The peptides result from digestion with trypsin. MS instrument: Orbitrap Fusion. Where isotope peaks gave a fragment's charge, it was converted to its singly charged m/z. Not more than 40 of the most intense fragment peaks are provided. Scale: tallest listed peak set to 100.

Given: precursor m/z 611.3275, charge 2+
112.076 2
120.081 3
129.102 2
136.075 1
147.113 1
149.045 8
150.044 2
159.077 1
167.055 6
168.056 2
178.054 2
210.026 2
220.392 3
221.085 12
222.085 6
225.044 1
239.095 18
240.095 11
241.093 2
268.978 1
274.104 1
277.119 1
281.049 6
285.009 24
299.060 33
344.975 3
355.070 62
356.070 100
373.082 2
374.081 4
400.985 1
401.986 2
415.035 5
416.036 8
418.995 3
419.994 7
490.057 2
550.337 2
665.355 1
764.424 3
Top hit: ASDALVDYVLR (confidence 90%)
Mods: none | Chemical formula: C54H88N14O18 | Theoretical neutral mass: 1220.6401 Da | Observed mass: 1220.640 Da | Residues whose order the peaks leave open: A1-S2, A4-L5, Y8-R11
Peak identities:
ion	m/z
y4	550.337
y5	665.355
y6	764.424
b2	159.077
b3	274.104
imm. Y	136.075